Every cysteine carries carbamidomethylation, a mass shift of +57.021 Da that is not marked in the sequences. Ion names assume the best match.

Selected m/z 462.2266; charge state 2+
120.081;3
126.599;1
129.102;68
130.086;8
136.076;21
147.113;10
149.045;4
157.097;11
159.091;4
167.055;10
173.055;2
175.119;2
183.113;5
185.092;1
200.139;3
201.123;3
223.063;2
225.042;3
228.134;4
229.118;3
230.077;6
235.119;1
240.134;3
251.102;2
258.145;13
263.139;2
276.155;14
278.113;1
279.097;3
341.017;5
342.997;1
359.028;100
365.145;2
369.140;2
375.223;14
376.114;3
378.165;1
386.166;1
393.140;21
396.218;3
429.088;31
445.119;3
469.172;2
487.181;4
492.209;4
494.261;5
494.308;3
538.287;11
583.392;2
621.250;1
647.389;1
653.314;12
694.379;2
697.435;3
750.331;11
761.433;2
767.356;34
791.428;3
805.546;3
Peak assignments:
ion	m/z
y1	147.11
y2	276.16
y3	375.22
y4	538.29
y5	653.31
y6	767.36
b1	157.10
b3	386.17
y1-NH3	130.09
y2-H2O	258.15
y6-NH3	750.33
b3-NH3	369.14
a1	129.10
internal-VE-CO	201.12
internal-VE	229.12
internal-ND	230.08
internal-DY-CO	251.10
internal-YV	263.14
internal-DY	279.10
internal-DYV	378.17
internal-NDY	393.14
internal-NDYV	492.21
Y immonium	136.08
Best match: (+43.01)-INDYVEK
Estimated confidence: highly likely
Modifications: carbamylation on the N-terminus
Elemental formula: C40H62N10O15
Calculated mass: 922.4396 Da
Bond coverage: 6 of 6
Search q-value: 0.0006
Precursor neutral mass: 922.439 Da
Order not shown by the fragments: none

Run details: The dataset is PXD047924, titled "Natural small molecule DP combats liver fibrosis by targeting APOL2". Source species: Homo sapiens. Conditions of this sample: strain: LX-2; material: hepatic stellate cells (live-cell labeling); comparison: 20 µM DP-PT probe versus 20 µM DP-PT probe plus 100 µM DP. The digestion used trypsin. Instrument = Q Exactive; fragmentation = HCD.